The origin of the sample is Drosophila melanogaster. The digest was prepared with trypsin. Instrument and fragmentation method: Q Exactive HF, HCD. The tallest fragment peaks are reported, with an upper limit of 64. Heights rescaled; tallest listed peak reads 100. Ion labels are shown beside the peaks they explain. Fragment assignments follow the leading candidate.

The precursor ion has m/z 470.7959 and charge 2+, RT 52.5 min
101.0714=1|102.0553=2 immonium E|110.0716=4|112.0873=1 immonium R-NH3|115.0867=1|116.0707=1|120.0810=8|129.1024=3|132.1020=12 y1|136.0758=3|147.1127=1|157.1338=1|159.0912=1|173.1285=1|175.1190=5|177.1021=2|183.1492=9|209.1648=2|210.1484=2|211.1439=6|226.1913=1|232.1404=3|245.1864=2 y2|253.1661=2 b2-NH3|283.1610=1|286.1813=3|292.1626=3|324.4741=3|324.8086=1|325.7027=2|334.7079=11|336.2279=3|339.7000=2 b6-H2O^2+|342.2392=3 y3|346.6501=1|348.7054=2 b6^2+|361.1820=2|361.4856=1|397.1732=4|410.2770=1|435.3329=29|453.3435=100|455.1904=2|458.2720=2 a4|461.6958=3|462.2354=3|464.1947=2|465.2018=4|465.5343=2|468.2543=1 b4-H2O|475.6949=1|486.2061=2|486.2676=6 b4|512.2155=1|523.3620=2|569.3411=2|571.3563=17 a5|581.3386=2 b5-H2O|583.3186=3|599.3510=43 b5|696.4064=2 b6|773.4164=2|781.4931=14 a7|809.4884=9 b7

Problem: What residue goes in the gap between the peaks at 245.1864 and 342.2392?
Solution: The separation is 97.0528, consistent with proline (P) at residue mass 97.0528.

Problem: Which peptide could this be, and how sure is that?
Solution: LRESLPLL (confidence 95%)

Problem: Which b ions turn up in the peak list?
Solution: b4, b5, b6 and b7.

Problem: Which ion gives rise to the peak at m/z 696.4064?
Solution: The m/z 696.4064 peak is b6, meaning the first 6 residues (LRESLP), charge 1+.